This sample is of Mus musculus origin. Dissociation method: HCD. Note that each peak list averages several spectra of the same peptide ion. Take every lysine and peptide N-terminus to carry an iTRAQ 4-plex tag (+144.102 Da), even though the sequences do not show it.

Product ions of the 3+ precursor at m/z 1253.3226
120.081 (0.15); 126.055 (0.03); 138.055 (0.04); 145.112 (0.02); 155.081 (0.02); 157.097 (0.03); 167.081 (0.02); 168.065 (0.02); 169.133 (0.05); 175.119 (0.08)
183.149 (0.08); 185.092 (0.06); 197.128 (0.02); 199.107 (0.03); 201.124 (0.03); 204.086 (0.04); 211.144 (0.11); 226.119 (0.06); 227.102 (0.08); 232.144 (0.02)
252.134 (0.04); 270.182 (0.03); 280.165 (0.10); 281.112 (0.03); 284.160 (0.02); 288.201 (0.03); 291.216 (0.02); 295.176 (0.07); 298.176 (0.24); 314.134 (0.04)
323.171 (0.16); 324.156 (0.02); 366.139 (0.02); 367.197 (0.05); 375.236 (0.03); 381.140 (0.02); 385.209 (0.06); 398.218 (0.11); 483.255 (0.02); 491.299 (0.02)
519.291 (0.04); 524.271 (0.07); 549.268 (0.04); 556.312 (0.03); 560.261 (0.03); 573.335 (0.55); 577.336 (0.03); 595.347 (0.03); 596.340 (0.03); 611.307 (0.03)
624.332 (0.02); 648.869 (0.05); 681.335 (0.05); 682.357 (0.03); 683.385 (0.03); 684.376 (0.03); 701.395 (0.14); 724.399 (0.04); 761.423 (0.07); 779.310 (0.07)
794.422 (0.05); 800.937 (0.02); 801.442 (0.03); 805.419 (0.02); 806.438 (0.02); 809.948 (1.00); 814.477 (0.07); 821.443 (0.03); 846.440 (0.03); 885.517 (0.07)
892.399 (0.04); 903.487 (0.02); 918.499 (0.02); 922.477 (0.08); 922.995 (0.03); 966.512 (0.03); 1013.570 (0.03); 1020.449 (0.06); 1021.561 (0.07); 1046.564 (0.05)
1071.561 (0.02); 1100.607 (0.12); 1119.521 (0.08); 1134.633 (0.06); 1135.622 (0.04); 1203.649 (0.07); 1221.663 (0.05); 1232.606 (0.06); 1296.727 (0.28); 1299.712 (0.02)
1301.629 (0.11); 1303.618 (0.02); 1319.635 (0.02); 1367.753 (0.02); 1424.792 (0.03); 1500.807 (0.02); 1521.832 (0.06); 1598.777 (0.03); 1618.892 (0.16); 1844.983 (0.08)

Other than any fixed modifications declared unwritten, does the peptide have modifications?
Yes, it is modified: phosphorylation on S3.

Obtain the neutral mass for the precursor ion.
3756.946 Da, where the mass equals 3 times (m/z − 1.00728).

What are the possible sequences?
#1 SPS(ph)PGELQVLSPLSPLSPEPPGAPVSQALQPTSLR, probability 95%

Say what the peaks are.
175.12 = y1 | 288.20 = y2 | 375.24 = y3 | 573.34 = y5 | 701.40 = y6 | 814.48 = y7 | 885.52 = y8 | 1013.57 = y9 | 1100.61 = y10 | 1296.73 = y12 | 648.87 = y12++ | 1367.75 = y13 | 684.38 = y13++ | 1424.79 = y14 | 1521.83 = y15 | 761.42 = y15++ | 1618.89 = y16 | 809.95 = y16++ | 1844.98 = y18 | 923.00 = y18++ | 966.51 = y19++ | 232.14 = b1 | 779.31 = b6 | 892.40 = b7 | 1020.45 = b8 | 1119.52 = b9 | 1232.61 = b10 | 1319.64 = b11 | 556.31 = y5-NH3 | 683.39 = y6-H2O | 800.94 = y16-H2O++ | 801.44 = y16-NH3++ | 398.22 = b3-H3PO4 | 681.34 = b6-H3PO4 | 794.42 = b7-H3PO4 | 922.48 = b8-H3PO4 | 1134.63 = b10-H3PO4 | 1221.66 = b11-H3PO4 | 1301.63 = b11-H2O | 1598.78 = b14-H2O | 155.08 = internal-PG | 157.10 = internal-SP-CO | 167.08 = internal-SP-H2O | 169.13 = internal-PV-CO | 183.15 = internal-PL-CO | 185.09 = internal-SP | 197.13 = internal-PV | 199.11 = internal-PT | 201.12 = internal-LS | 211.14 = internal-PL | 226.12 = internal-QP | 227.10 = internal-PE | 252.13 = internal-PPG | 280.17 = internal-LSP-H2O | 284.16 = internal-PVS | 298.18 = internal-LSP | 314.13 = internal-SPE | 323.17 = internal-PPGA | 324.16 = internal-PEP | 385.21 = internal-SPLS | 483.26 = internal-PVSQA | 519.29 = internal-PPGAPV | 524.27 = internal-PLSPE | 549.27 = internal-PEPPGA | 595.35 = internal-PLSPLS | 596.34 = internal-PVSQAL | 624.33 = internal-PGELQV | 145.11 = intact tag | 1135.62 = b10-H3PO4 isotope

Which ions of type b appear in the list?
b1, b6, b7, b8, b9, b10 and b11.